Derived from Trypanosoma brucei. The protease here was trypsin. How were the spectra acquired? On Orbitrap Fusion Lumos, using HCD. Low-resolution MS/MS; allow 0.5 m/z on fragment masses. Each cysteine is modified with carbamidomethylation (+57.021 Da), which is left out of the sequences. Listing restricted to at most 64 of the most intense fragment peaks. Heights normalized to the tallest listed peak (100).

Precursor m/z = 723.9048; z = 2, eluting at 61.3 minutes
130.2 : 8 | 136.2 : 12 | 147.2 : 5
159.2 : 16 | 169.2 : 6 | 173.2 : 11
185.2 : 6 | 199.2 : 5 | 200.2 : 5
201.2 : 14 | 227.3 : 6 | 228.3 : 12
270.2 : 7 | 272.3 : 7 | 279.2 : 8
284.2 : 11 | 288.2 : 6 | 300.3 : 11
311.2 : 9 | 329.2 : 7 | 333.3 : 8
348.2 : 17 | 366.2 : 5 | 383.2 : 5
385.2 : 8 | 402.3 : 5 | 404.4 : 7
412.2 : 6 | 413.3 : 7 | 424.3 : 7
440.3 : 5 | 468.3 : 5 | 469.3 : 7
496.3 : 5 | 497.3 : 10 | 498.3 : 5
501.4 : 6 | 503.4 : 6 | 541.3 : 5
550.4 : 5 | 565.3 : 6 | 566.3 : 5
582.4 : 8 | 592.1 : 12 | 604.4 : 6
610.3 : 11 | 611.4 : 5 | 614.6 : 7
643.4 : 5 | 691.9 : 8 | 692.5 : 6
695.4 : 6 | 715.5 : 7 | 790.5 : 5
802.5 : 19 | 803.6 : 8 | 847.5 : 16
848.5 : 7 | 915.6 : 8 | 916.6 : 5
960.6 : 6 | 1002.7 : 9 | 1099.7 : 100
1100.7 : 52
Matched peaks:
* 288.2 = y2
* 402.3 = y3
* 501.4 = y4
* 614.6 = y5
* 715.5 = y6
* 802.5 = y7
* 915.6 = y8
* 1002.7 = y9
* 1099.7 = y10
* 550.4 = y10^2+
* 201.2 = b2
* 348.2 = b3
* 270.2 = y2-H2O
* 385.2 = y3-NH3
* 173.2 = a2
* 803.6 = y7 13C
* 916.6 = y8 13C
* 1100.7 = y10 13C
Candidates, best first: {"SLM(ox)PSLSTLVNLR": "firm, 99%"}
Chemical formula: C62H111N17O20S; Calculated monoisotopic mass: 1445.7912 Da; Error: +2.7 ppm; Bond coverage: 10 of 12; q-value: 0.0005; Protein's organism: Trypanosoma brucei; Precursor neutral mass: 1445.795 Da